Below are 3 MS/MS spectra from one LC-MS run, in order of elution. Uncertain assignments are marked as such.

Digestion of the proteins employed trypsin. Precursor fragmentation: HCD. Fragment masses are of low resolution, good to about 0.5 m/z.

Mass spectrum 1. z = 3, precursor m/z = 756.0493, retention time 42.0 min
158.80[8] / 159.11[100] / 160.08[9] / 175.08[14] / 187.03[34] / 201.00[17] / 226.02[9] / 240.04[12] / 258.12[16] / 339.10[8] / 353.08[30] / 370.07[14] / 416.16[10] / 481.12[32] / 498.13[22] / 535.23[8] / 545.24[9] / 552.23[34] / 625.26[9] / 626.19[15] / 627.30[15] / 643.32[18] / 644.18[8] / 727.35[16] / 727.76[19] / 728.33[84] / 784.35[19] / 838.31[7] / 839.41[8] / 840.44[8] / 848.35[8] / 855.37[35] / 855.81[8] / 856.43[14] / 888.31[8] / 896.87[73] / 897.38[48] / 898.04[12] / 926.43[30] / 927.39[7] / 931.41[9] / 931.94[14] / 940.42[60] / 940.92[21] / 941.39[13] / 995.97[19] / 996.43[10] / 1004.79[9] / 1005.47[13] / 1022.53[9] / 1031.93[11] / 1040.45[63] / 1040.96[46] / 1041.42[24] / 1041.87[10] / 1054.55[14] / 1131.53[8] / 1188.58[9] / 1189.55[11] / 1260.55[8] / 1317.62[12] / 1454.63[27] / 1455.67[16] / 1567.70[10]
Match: SVAESPQLHEEE[+57.0215]SLKEQLR
Confidence: 0.30
Competing matches: SVAESPQLH[+57.0215]EEESLKEQLR, 0.20; SVAESPQLHEE[+57.0215]ESLKEQLR, 0.10; SVAESPQLHE[+57.0215]EESLKEQLR, 0.10
Precursor neutral mass: 2265.126 Da
Identified fragments (best match):
m/z 175.08: y1
m/z 416.16: y3
m/z 545.24: y4
m/z 1188.58: y9
m/z 1317.62: y10
m/z 1454.63: y11
m/z 728.33: y11(2+)
m/z 1567.70: y12
m/z 848.35: y13(2+)
m/z 896.87: y14(2+)
m/z 940.42: y15(2+)
m/z 627.30: y15(3+)
m/z 1005.47: y16(2+)
m/z 1040.45: y17(2+)
m/z 187.03: b2
m/z 258.12: b3
m/z 926.43: b16(2+)
m/z 839.41: y13-H2O(2+)
m/z 995.97: y16-H2O(2+)
m/z 240.04: b3-H2O
m/z 1189.55: b11-H2O
m/z 159.11: a2
m/z 784.35: y12(2+) or a8
m/z 931.41: b9-H2O or y15-H2O(2+)
m/z 1455.67: y11 13C

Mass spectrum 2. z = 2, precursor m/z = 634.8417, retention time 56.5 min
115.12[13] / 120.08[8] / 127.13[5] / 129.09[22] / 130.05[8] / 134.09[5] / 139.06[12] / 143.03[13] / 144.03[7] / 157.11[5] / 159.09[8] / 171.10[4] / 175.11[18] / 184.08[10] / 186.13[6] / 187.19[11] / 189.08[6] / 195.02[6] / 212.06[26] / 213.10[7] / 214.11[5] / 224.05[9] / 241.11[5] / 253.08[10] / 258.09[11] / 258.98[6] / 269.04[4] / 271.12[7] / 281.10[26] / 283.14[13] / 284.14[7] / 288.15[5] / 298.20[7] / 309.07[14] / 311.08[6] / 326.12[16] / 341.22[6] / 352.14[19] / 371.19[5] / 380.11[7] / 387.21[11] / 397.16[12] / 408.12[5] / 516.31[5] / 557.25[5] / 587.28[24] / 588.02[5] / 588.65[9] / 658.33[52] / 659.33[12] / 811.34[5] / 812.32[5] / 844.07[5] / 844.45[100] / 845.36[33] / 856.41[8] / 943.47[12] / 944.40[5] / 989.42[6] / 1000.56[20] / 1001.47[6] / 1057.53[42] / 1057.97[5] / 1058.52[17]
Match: [+57.0215]-GPGGVWAAEVIR
Confidence: 0.65
Precursor neutral mass: 1267.669 Da
Identified fragments:
m/z 175.11: y1
m/z 288.15: y2
m/z 387.21: y3
m/z 516.31: y4
m/z 587.28: y5
m/z 658.33: y6
m/z 844.45: y7
m/z 943.47: y8
m/z 1000.56: y9
m/z 1057.53: y10
m/z 115.12: b1
m/z 212.06: b2
m/z 269.04: b3
m/z 326.12: b4
m/z 157.11: y1-H2O
m/z 271.12: y2-NH3
m/z 195.02: b2-NH3
m/z 309.07: b4-NH3
m/z 408.12: b5-NH3
m/z 184.08: a2
m/z 241.11: a3
m/z 298.20: a4
m/z 397.16: a5
m/z 159.09: immonium W
m/z 659.33: y6 13C
m/z 845.36: y7 13C
m/z 944.40: y8 13C
m/z 1001.47: y9 13C

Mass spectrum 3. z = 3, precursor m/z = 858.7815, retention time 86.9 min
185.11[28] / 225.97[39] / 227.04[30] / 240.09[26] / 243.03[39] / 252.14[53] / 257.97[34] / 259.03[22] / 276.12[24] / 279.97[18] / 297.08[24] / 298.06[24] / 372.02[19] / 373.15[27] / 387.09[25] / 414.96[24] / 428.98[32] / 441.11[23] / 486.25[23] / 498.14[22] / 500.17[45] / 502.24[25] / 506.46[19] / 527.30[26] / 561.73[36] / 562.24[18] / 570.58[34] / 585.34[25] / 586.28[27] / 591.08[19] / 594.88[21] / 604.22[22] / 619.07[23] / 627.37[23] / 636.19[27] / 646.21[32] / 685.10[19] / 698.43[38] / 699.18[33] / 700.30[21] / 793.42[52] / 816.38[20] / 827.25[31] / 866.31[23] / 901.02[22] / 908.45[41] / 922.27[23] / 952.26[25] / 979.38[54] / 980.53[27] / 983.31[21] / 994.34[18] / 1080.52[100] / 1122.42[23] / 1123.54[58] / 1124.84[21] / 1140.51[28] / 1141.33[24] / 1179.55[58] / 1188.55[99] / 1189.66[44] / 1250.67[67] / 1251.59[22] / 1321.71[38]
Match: QKPE[+57.0215]LTEEQLAAVTADFSGLLEK
Confidence: 0.20
Competing matches: QK[+57.0215]PELTEEQLAAVTADFSGLLEK, 0.15; QKPELTE[+57.0215]EQLAAVTADFSGLLEK, 0.10; [+57.0215]-QKPELTEEQLAAVTADFSGLLEK, 0.05
Precursor neutral mass: 2573.323 Da
Identified fragments (best match):
m/z 276.12: y2
m/z 502.24: y4
m/z 646.21: y6
m/z 793.42: y7
m/z 908.45: y8
m/z 979.38: y9
m/z 1080.52: y10
m/z 1179.55: y11
m/z 1250.67: y12
m/z 1321.71: y13
m/z 816.38: y22(3+)
m/z 1140.51: b9
m/z 627.37: b10(2+)
m/z 698.43: b12(2+)
m/z 240.09: b2-NH3
m/z 866.31: b7-NH3
m/z 1122.42: b9-H2O
m/z 980.53: y9 13C
m/z 1141.33: b9 13C
m/z 1251.59: y12 13C